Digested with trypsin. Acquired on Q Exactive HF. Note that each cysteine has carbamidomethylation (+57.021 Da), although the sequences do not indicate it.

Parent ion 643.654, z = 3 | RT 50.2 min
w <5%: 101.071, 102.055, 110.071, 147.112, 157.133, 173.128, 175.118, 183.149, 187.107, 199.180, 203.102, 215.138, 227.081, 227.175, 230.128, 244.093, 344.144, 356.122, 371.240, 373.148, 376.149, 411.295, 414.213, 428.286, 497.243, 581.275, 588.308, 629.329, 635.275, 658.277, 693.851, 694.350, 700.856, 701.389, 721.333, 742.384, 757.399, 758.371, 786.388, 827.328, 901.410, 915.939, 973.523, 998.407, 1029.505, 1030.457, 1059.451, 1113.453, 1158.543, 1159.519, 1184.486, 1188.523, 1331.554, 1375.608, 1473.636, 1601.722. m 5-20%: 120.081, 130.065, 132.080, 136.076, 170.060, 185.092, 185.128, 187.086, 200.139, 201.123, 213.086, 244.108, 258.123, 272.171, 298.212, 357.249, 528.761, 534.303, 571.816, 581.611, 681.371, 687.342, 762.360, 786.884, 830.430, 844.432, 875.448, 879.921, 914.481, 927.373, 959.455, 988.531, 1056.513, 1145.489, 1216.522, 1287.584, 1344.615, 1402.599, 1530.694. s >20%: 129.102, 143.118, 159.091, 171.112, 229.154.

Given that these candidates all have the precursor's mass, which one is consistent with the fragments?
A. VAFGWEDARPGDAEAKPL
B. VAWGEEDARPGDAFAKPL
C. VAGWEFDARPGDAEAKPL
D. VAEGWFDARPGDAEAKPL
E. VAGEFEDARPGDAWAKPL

Candidate B. Counting the matched b and y ions gives 5 for A, 11 for B, 8 for C, 7 for D and 6 for E.

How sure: 0.99
Fragment matches: 102.055 Imm-E, 120.081 Imm-F, 143.118 a(2), 159.091 Imm-W, 171.112 b(2), 229.154 y(2), 244.093 internal GDA, 357.249 y(3), 373.148 internal WGE, 414.213 b(4), 428.286 y(4), 571.816 y(11)++, 629.329 y(12)++, 693.851 y(13)++, 694.350 y(13)++ isotope, 758.371 y(14)++, 786.884 y(15)++, 879.921 y(16)++